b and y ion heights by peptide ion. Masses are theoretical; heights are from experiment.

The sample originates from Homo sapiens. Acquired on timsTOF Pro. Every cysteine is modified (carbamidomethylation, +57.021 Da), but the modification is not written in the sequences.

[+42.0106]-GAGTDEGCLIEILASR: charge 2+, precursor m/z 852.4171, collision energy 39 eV
262.151; 810 y2
333.188; 620 y3
446.272; 999 y4
559.356; 673 y5
688.399; 373 y6
1016.435; 373 b10
1131.619; 458 y10
1258.562; 358 b12
1260.662; 47 y11
1375.689; 110 y12
1476.736; 216 y13
1533.758; 210 y14

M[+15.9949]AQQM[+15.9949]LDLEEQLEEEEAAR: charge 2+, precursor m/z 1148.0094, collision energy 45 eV
475.197; 701 b4
575.278; 653 y5
622.232; 604 b5
833.364; 838 y7
850.343; 644 b7
946.448; 999 y8
963.427; 483 b8
1203.549; 653 y10
1221.513; 435 b10
1445.675; 926 y12

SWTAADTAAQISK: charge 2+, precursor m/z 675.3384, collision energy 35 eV
274.119; 767 b2
347.229; 639 y3
475.287; 503 y4
517.241; 903 b5
546.325; 647 y5
617.362; 344 y6
632.267; 408 b6
718.409; 567 y7
733.315; 471 b7
833.436; 623 y8
904.473; 639 y9
975.511; 488 y10
1076.558; 999 y11

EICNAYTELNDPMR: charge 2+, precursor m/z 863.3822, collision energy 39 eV
403.165; 443 b3
403.212; 583 y3
517.208; 167 b4
518.239; 382 y4
588.245; 508 b5
632.282; 474 y5
745.366; 999 y6
751.308; 160 b6
852.356; 235 b7
874.409; 464 y7
975.456; 699 y8
981.398; 119 b8
1094.482; 150 b9
1138.520; 682 y9
1209.557; 188 y10
1323.552; 133 b11
1323.600; 239 y11

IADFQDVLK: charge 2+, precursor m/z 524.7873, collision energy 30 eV
474.292; 614 y4
602.351; 710 y5
690.309; 605 b6
749.419; 789 y6
789.378; 911 b7
864.446; 981 y7
935.483; 999 y8